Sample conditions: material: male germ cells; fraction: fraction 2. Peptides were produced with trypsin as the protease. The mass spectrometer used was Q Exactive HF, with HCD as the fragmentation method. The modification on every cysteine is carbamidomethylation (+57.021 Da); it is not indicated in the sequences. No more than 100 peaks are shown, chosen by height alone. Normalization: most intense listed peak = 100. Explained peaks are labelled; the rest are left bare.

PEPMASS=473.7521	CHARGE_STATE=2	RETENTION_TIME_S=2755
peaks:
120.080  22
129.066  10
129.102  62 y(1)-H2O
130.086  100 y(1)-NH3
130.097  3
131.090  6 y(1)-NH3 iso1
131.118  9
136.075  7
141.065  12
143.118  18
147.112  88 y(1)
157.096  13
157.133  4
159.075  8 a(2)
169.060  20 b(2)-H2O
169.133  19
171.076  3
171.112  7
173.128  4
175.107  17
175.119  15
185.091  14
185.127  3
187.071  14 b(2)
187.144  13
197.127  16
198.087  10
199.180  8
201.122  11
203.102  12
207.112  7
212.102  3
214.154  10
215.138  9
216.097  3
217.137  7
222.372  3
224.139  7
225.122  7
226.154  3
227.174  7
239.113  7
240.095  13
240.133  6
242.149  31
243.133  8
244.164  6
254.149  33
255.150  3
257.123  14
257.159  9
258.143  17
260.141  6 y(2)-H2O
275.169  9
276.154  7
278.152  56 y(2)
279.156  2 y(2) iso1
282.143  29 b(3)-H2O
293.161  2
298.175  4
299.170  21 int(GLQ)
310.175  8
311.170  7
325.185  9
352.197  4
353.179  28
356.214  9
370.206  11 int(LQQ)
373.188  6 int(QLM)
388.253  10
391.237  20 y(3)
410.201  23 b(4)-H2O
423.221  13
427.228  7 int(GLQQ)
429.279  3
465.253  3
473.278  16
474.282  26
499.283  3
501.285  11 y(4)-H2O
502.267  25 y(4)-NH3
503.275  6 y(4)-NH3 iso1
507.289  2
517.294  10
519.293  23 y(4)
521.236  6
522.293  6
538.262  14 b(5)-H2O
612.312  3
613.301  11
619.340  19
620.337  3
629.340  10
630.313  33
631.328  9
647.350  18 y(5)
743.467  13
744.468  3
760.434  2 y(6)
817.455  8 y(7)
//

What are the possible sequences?
EGLQQLMK
Reliability: 99%